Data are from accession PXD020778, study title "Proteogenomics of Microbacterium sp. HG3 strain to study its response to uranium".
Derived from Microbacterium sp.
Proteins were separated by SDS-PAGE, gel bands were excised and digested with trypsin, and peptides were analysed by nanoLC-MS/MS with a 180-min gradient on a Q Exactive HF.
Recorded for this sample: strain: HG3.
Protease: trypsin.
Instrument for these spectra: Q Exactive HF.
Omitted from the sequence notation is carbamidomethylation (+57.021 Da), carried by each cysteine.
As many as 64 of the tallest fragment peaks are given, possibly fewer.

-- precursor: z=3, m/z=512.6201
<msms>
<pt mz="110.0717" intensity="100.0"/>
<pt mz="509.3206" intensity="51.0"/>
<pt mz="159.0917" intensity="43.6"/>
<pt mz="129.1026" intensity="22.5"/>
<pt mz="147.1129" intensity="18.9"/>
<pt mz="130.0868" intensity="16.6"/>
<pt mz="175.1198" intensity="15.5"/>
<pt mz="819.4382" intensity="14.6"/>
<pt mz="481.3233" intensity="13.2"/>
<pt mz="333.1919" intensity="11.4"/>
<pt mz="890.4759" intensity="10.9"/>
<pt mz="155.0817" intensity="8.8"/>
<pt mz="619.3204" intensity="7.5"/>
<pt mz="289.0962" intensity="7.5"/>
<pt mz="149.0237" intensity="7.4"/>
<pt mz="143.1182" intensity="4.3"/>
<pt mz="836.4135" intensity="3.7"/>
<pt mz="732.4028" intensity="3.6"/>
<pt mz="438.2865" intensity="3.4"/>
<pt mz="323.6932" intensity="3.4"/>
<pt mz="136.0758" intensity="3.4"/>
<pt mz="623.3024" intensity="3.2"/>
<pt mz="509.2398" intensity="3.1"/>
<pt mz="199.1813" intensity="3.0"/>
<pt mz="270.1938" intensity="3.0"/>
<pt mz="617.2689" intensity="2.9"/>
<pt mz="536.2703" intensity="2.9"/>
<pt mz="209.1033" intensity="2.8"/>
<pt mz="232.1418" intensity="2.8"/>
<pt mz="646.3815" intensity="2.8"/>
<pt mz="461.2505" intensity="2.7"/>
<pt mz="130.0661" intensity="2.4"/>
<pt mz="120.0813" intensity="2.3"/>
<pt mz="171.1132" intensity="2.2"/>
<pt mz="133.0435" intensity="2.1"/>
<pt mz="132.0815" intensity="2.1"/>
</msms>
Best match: RIPAAHASLSAGAWK
Match confidence: 0.50
Next best: RIPAAHASLASGAWK, probability 0.35
The fragments do not clearly separate these candidates.
Observed mass: 1534.838 Da
Interpreted peaks (best match):
- 110.0717: imm(H)
- 509.3206: b5
- 159.0917: imm(W)
- 129.1026: y1-H2O
- 147.1129: y1
- 130.0868: y1-NH3
- 175.1198: b3-H2O++
- 819.4382: y8
- 481.3233: a5
- 333.1919: y2
- 890.4759: y9
- 619.3204: y6
- 732.4028: y7
- 438.2865: b4
- 323.6932: b6++
- 270.1938: b2
- 209.1033: int(AH)
- 646.3815: b6
- 461.2505: y4